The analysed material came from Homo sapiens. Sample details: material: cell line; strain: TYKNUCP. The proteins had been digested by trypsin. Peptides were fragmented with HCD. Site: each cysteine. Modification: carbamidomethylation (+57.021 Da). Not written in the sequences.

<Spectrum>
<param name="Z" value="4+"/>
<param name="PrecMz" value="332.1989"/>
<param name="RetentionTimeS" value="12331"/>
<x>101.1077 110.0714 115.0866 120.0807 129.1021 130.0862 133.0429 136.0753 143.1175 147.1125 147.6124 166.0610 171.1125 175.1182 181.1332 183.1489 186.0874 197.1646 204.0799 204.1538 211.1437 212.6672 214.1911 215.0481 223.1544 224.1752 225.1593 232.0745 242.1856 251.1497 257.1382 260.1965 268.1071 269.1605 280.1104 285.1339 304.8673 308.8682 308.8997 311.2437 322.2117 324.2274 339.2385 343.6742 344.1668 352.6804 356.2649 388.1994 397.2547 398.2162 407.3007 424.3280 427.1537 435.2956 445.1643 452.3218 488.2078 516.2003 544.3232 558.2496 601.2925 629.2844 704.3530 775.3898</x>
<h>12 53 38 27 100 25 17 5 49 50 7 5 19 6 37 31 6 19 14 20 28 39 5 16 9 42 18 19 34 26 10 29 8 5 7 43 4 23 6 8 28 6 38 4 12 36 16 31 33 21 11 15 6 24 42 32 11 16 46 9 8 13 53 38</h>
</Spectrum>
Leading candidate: KLPIVACFHLK
How sure: confident, 99%
Lower-ranked matches: none close
Modified residues: only the fixed ones
Elemental formula: C63H104N16O13S
Calculated monoisotopic mass: 1324.7689 Da
Share of listed intensity explained: 78%
Precursor neutral mass: 1324.766 Da
Matched peaks: 101.1077: a1 | 110.0714: immonium H | 120.0807: immonium F | 129.1021: y1-H2O | 130.0862: y1-NH3 | 133.0429: immonium C(cam) | 143.1175: int. VA-CO | 147.1125: y1 | 171.1125: int. VA | 183.1489: int. LP-CO | 204.0799: int. AC-CO | 211.1437: int. LP | 214.1911: a2 | 223.1544: int. HL-CO | 224.1752: b2-H2O | 225.1593: b2-NH3 | 232.0745: int. AC | 242.1856: b2 | 251.1497: int. HL | 257.1382: int. FH-CO | 260.1965: y2 | 285.1339: int. FH | 311.2437: a3 | 322.2117: b3-NH3 | 324.2274: int. LPI | 339.2385: b3 | 344.1668: y5-NH3++ | 352.6804: y5++ | 388.1994: y6++ | 397.2547: y3 | 398.2162: int. FHL | 424.3280: a4 | 435.2956: b4-NH3 | 445.1643: int. CFH | 452.3218: b4 | 516.2003: int. ACFH | 544.3232: y4 | 558.2496: int. CFHL | 704.3530: y5 | 775.3898: y6